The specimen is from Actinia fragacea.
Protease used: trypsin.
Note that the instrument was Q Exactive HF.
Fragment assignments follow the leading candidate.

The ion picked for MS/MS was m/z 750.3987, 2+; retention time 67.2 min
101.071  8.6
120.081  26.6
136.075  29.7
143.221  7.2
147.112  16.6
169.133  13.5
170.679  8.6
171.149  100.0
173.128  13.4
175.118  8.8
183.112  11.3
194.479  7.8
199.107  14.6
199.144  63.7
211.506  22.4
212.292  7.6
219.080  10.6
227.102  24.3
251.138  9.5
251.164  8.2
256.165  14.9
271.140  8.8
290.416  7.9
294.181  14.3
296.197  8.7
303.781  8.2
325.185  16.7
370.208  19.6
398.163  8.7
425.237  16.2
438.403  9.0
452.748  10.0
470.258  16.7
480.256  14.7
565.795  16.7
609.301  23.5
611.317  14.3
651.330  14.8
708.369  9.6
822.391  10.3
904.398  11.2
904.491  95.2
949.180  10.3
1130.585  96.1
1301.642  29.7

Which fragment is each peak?
| m/z | ion |
|---|---|
| 120.081 | immonium F |
| 147.112 | y1 |
| 171.149 | a2 |
| 199.107 | internal-PE-CO |
| 199.144 | b2 |
| 227.102 | internal-PE |
| 256.165 | b3 |
| 271.140 | internal-VGN |
| 294.181 | y2 |
| 296.197 | internal-PVV |
| 370.208 | b4 |
| 398.163 | internal-GNPE |
| 425.237 | internal-EPVV |
| 452.748 | y7^2+ |
| 480.256 | y3 |
| 565.795 | y9^2+ |
| 609.301 | y4 |
| 611.317 | internal-PVVEW |
| 651.330 | y11^2+ |
| 708.369 | y5 |
| 904.491 | y7 |
| 1130.585 | y9 |
| 1301.642 | y11 |

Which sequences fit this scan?
VVGNPEPVVEWFK
Reliability: 99%

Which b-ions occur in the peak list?
b2, b3 and b4.